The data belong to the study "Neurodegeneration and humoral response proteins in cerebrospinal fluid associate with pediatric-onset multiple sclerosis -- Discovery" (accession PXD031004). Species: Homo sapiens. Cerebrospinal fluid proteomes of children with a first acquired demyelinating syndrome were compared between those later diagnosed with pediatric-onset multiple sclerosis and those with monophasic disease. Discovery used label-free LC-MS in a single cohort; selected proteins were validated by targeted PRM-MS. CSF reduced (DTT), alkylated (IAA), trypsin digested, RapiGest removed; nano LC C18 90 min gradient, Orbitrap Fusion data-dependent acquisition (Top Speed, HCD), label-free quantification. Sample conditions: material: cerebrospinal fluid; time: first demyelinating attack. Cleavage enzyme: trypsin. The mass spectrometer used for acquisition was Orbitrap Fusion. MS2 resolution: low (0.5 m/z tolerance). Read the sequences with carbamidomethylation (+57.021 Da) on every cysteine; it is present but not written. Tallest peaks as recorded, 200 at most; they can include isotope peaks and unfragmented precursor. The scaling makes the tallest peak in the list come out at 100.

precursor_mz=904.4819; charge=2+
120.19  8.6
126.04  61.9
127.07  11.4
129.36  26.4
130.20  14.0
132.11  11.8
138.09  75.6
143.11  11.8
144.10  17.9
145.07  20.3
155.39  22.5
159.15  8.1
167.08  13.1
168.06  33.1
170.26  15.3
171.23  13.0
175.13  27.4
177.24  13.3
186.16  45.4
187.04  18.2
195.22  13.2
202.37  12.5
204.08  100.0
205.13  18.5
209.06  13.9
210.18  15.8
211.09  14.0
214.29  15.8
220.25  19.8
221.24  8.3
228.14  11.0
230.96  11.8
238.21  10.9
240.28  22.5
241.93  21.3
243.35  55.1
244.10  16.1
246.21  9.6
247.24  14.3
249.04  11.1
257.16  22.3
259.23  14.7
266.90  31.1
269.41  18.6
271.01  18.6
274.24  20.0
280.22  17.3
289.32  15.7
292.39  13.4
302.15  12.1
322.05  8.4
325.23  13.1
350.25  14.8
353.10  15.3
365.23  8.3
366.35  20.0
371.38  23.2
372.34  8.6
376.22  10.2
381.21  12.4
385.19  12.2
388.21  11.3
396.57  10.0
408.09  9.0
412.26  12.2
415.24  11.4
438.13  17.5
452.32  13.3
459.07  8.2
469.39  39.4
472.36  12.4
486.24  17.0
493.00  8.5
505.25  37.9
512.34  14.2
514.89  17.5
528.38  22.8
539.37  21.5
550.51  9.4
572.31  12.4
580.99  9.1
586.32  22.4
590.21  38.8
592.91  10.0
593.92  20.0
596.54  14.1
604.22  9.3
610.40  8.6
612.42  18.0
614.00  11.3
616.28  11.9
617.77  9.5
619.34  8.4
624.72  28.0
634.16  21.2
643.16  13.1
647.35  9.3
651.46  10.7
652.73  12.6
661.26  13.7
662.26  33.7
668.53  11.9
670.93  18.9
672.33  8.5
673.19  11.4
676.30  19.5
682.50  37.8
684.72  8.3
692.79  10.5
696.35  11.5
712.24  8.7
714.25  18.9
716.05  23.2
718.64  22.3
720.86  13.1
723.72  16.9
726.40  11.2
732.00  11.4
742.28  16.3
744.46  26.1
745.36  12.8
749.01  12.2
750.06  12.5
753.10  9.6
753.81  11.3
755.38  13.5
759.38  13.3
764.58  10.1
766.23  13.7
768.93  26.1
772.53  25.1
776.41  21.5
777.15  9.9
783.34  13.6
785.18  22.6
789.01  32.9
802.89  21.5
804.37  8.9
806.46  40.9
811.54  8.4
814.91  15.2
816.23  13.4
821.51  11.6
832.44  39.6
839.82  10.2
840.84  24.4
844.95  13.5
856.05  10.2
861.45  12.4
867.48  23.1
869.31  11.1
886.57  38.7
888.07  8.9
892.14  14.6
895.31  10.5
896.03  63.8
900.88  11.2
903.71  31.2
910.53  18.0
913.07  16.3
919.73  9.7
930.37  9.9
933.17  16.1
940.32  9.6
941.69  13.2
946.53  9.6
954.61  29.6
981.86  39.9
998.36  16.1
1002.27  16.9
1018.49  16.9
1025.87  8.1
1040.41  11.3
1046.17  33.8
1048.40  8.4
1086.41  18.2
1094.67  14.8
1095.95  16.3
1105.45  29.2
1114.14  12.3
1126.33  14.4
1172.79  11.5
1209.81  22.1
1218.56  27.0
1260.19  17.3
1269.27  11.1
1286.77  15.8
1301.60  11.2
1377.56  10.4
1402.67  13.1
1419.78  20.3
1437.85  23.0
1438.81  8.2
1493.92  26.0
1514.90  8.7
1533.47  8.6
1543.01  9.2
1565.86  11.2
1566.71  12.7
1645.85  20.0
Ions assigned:
438.13  y3 +YKK
539.37  y4 +T
867.48  y7 +NIT
981.86  y8 +N
1094.67  y9 +I
662.26  y11(2+) +LD
1437.85  y12 +D
1565.86  y13 +Q
243.35  b2 +NK
371.38  b3 +Q
486.24  b4 +D
714.25  b6 +LD
257.16  y2-18
353.10  b3-18
696.35  b6-18
1438.81  y12 iso1
1566.71  y13 iso1
First choice: NKQDLDINNITTYKK
Confidence in the match: 0.99
Mods: none
Elemental formula: C78H130N22O27
Error: +0.9 ppm
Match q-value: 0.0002
Species: Homo sapiens
Observed mass: 1806.949 Da